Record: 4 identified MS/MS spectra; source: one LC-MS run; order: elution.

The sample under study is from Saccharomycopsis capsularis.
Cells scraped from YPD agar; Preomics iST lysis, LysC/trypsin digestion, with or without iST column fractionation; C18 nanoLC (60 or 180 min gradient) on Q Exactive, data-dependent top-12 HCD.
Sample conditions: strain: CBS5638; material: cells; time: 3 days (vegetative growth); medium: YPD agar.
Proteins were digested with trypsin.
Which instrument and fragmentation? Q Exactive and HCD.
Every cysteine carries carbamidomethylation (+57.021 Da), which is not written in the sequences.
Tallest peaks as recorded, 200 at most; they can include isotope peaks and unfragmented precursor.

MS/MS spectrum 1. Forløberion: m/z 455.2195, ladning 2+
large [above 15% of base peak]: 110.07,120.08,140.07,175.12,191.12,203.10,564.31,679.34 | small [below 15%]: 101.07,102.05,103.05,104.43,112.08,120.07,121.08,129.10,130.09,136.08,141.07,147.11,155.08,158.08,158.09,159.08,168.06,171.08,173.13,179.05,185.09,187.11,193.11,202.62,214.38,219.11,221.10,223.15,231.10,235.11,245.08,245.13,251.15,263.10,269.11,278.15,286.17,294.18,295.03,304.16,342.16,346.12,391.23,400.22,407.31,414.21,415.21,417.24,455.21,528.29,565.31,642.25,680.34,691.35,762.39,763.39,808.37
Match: TEDFLER
Probability: 0.99
Intensity explained: 53%
Ion assignments: immonium F = 120.08 | a2 = 203.10 | y5 = 679.34 | y1 = 175.12 | y4 = 564.31 | y5 13C = 680.34 | b2 = 231.10 | immonium F 13C = 121.08 | y4 13C = 565.31 | int. DF-CO = 235.11 | y3 = 417.24 | int. DF = 263.10 | y2 = 304.16 | immonium E = 102.05 | int. ED = 245.08 | y1-NH3 = 158.09 | y3-NH3 = 400.22 | b3 = 346.12

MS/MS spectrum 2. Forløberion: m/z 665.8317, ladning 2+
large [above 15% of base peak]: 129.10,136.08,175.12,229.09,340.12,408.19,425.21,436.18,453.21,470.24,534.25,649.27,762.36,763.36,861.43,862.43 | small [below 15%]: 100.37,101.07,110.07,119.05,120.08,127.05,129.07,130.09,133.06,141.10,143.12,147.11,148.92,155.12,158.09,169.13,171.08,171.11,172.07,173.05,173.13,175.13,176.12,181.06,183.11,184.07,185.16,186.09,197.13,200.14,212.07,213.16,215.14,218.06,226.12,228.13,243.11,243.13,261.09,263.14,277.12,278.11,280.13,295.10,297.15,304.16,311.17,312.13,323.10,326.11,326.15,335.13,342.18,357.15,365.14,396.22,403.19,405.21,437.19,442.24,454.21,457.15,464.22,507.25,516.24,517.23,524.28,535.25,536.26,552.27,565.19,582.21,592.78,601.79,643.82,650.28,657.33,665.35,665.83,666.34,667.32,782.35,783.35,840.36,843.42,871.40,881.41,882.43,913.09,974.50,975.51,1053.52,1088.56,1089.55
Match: GANNLVLDETER
Probability: 0.99
Intensity explained: 56%
Ion assignments: y6 = 762.36 | y7 = 861.43 | y1 = 175.12 | y4 = 534.25 | y7 13C = 862.43 | y5 = 649.27 | y6 13C = 763.36 | b4-NH3 = 340.12 | int. NN = 229.09 | b5-NH3 = 453.21 | b5 = 470.24 | y8 = 974.50 | a2 = 101.07 | y3 = 405.21 | int. NNL = 342.18 | y8 13C = 975.51 | b4 = 357.15 | b2 = 129.07 | b5-NH3 13C = 454.21 | int. NL = 228.13 | y1-NH3 = 158.09 | y5 13C = 650.28 | y4-H2O = 516.24 | y10-H2O++ = 592.78 | y2 = 304.16 | b3 = 243.11 | int. NL-CO = 200.14 | int. LV-CO = 185.16 | y4-NH3 = 517.23 | y9 = 1088.56 | y1 13C = 176.12 | b6-NH3 = 552.27 | a5 = 442.24 | prec-NH3++ = 657.33 | y7-H2O = 843.42 | y9-NH3++ = 536.26 | int. LV = 213.16 | int. AN = 186.09

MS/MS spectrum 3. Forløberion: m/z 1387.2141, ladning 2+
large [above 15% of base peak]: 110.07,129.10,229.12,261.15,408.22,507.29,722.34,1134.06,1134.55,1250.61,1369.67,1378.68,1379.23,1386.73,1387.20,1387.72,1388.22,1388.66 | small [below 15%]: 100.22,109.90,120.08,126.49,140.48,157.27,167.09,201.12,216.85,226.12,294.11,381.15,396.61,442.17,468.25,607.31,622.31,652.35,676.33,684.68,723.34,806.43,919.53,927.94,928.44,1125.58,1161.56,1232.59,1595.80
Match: EVLAGHDGTWIAHPAIADIALDVFNK
Probability: 0.90
Intensity explained: 52%
Ion assignments: y4 = 507.29 | y2 = 261.15 | b22++ 13C = 1134.55 | immonium H = 110.07 | b13-H2O = 1369.67 | y3 = 408.22 | prec-NH3++ = 1378.68 | b22++ = 1134.06 | y1-H2O = 129.10 | b12 = 1250.61 | b7 = 722.34 | b2 = 229.12 | b12-H2O = 1232.59 | a2 = 201.12 | b18++ = 927.94 | y8 = 919.53 | y5 = 622.31 | immonium F = 120.08 | int. PAIAD = 468.25 | int. AGHD = 381.15 | b7 13C = 723.34 | b18++ 13C = 928.44 | b6 = 607.31 | y7 = 806.43 | b11-H2O = 1161.56

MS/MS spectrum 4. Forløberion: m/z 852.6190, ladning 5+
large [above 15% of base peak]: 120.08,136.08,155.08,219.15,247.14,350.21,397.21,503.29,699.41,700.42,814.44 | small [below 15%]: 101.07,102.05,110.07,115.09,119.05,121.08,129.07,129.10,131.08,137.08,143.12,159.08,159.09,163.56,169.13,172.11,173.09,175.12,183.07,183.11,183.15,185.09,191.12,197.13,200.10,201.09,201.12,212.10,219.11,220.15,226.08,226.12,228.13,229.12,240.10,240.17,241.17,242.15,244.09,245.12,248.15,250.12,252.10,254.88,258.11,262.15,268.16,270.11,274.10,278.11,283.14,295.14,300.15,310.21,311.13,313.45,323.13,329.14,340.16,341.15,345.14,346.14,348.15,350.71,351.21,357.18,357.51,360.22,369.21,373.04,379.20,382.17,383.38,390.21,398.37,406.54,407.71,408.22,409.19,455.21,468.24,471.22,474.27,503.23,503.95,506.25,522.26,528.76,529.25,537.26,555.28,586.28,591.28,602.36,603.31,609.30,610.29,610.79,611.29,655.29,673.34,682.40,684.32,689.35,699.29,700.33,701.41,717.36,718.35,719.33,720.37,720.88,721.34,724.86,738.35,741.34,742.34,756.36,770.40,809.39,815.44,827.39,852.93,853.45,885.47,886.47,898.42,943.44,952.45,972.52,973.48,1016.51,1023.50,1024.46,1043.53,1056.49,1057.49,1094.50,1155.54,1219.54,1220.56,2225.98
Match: FVLNENPQNYFAEVEQAAFSPSHTVPGIEASADPVLQSR
Probability: 0.90
Intensity explained: 75%
Ion assignments: y6 = 699.41 | immonium F = 120.08 | y6 13C = 700.42 | y6++ = 350.21 | y7 = 814.44 | immonium Y = 136.08 | a2 = 219.15 | y4 = 503.29 | b2 = 247.14 | int. PGIE = 397.21 | int. PG = 155.08 | y3 = 390.21 | int. VP-CO = 169.13 | y6++ 13C = 350.71 | int. AE = 201.09 | b6 = 717.36 | immonium E = 102.05 | y5 = 602.36 | y9 = 972.52 | y7 13C = 815.44 | y8 = 885.47 | int. AS = 159.08 | int. PGI = 268.16 | int. PQ = 226.12 | y10 = 1043.53 | y14++ = 720.37 | int. NE = 244.09 | int. EV = 229.12 | int. SAD = 274.10 | int. NPQ = 340.16 | int. LNE = 357.18 | y2 = 262.15 | int. VP = 197.13 | b9 = 1056.49 | b5 = 603.31 | y8 13C = 886.47 | int. FA = 219.11 | y1 = 175.12 | int. EQA-H2O = 311.13 | immonium F 13C = 121.08 | a2 13C = 220.15 | b2 13C = 248.15 | int. AE-CO = 173.09 | b6-NH3 = 700.33 | int. FAE = 348.15 | int. AS-CO = 131.08 | int. LN = 228.13 | int. EQ-H2O = 240.10 | int. TV = 201.12 | y11-NH3 = 1155.54 | int. AEV = 300.15 | int. AE-H2O = 183.07 | b3 = 360.22 | int. EQ = 258.11 | int. PGIEA = 468.24 | immonium Y 13C = 137.08 | int. NY-CO = 250.12 | int. ENP-H2O = 323.13 | int. NE-H2O = 226.08 | int. YFA = 382.17 | b9 13C = 1057.49 | int. FA-CO = 191.12 | int. LNEN = 471.22 | int. LQ = 242.15 | int. SP = 185.09 | int. QA-CO = 172.11 | immonium Q = 101.07 | b5-NH3 = 586.28 | int. TV-H2O = 183.11 | b4 = 474.27 | int. QA = 200.10 | int. ASAD = 345.14 | int. PSHTV = 522.26 | int. PGIEAS = 555.28 | y2-NH3 = 245.12 | int. NY = 278.11 | y14++ 13C = 720.88 | int. NP = 212.10 | int. ENP = 341.15 | int. EQA = 329.14 | immonium H = 110.07